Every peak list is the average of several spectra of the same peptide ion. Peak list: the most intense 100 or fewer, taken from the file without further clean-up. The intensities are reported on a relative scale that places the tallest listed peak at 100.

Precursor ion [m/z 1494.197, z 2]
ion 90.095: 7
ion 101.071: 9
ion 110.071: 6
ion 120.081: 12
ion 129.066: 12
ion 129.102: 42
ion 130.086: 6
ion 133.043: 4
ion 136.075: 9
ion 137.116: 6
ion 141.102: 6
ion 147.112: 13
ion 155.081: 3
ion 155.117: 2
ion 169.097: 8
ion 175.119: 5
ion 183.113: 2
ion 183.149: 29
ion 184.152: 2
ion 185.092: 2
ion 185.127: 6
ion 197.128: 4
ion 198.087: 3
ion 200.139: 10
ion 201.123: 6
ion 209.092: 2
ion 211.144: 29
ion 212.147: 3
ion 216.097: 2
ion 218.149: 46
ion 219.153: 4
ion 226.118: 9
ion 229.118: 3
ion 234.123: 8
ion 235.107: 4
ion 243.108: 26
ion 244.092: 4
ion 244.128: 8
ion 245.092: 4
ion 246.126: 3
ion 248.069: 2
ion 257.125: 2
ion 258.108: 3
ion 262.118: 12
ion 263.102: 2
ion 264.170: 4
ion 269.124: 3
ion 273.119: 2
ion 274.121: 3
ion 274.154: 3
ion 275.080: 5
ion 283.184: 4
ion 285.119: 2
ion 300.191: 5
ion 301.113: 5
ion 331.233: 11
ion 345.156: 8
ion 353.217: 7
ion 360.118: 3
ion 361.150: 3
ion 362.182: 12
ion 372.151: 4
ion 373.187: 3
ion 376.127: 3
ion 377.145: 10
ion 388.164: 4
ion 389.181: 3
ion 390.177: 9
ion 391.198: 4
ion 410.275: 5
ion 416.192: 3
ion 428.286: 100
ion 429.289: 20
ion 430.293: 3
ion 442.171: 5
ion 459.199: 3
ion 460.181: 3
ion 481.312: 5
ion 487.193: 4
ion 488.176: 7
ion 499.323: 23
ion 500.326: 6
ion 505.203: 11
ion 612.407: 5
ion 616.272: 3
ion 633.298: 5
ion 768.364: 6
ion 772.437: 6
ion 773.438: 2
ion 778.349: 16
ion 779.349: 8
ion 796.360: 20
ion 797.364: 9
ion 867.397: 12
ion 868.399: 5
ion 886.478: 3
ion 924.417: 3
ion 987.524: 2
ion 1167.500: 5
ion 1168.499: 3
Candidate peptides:
#1 GANFDKYAGQDIVSN[Deamidated]ASC[Carbamidomethyl]TTNC[Carbamidomethyl]LAPLAK | 98%
Theoretical neutral mass: 2986.3801 Da
Intensity explained: 88%
Explained peaks: 428.29 y4, 218.15 y2, 129.10 y1-H2O, 211.14 int. PL, 183.15 int. PL-CO, 243.11 b3, 499.32 y5, 429.29 y4 M+1, 796.36 b7, 778.35 b7-H2O, 147.11 y1, 129.07 b2, 120.08 immonium F, 867.40 b8, 262.12 int. NF, 362.18 a4, 331.23 y3, 505.20 b5, 200.14 y2-H2O, 377.15 int. NFD, 101.07 a2, 390.18 b4, 136.08 immonium Y, 797.36 b7 M+1, 234.12 int. NF-CO, 169.10 int. AP, 345.16 int. C[Carbamidomethyl]LA, 779.35 b7-H2O M+1, 244.13 int. DK, 488.18 b5-NH3, 353.22 int. APLA, 185.13 int. LA, 772.44 y7, 130.09 y1-NH3, 141.10 int. AP-CO, 768.36 a7, 201.12 y2-NH3, 500.33 y5 M+1, 633.30 b6, 868.40 b8 M+1, 275.08 int. NC[Carbamidomethyl], 301.11 int. GQD, 1167.50 b11, 300.19 int. IVS, 410.28 y4-H2O, 612.41 y6, 244.09 int. QD, 133.04 immonium C(cam), 388.16 int. NC[Carbamidomethyl]L, 372.15 int. AGQD, 391.20 int. FDK, 235.11 int. YA, 219.15 y2 M+1, 487.19 b5-H2O, 924.42 b9, 886.48 y8, 1168.50 b11 M+1, 212.15 int. PL M+1, 229.12 int. DI, 274.12 int. C[Carbamidomethyl]L, 198.09 int. TN-H2O, 430.29 y4 M+2, 376.13 int. TNC[Carbamidomethyl], 246.13 int. C[Carbamidomethyl]L-CO, 459.20 int. NC[Carbamidomethyl]LA, 616.27 b6-NH3, 216.10 int. TN, 987.52 y9, 773.44 y7 M+1, 248.07 int. SC[Carbamidomethyl], 184.15 int. PL-CO M+1, 263.10 int. FD, 257.13 int. AGQ

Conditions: Sample from Escherichia coli. Spectra were acquired by HCD fragmentation.